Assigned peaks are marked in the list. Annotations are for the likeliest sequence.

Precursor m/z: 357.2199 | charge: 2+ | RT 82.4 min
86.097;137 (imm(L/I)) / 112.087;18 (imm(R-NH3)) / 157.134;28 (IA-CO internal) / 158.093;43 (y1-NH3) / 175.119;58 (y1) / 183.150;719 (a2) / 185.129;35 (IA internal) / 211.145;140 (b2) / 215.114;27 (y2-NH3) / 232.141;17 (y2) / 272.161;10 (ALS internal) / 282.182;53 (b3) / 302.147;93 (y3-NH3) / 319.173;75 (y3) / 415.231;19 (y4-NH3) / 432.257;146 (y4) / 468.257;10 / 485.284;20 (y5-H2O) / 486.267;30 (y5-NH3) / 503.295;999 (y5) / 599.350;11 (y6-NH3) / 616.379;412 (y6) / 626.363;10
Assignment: PIALSGR
Reliability: 0.99
PTMs: none
Precursor error: +2.9 ppm
Backbone bonds with an ion: 6 of 6

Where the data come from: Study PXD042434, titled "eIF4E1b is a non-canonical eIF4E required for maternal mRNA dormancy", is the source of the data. The sample comes from Danio rerio. Enzyme: trypsin. Fragmentation: HCD.